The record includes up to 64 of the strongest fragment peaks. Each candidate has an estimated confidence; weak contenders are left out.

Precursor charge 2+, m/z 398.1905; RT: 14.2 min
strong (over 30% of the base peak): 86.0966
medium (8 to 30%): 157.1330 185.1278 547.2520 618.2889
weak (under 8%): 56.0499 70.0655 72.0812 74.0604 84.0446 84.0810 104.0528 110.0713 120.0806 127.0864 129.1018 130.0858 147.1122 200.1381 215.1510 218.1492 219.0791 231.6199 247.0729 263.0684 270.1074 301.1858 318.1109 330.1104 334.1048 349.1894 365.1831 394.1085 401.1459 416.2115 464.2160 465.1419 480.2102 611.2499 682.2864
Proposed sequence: LAM[+15.9949]DMAK, probability 0.55 or LAMDM[+15.9949]AK, probability 0.40
Positional isomers that this scan does not fully resolve.
Neutral mass: 794.366 Da
Assigned peaks, taking the likeliest candidate: K-NH3 immonium 84.08, L/I immonium 86.10, M immonium 104.05, y1-H2O 129.10, y1-NH3 130.09, y1 147.11, a2 157.13, b2 185.13, y2-H2O 200.14, y2 218.15, internal-AM[+15.9949] 219.08, internal-DM 247.07, internal-M[+15.9949]D 263.07, internal-DMA 318.11, internal-AM[+15.9949]D 334.10, y3 349.19, internal-M[+15.9949]DM 394.11, y4 464.22, internal-AM[+15.9949]DM 465.14, y5-CH4SO 547.25, y5 611.25, y6-CH4SO 618.29, y6 682.29

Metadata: The protease here was trypsin. Fragmentation method: HCD.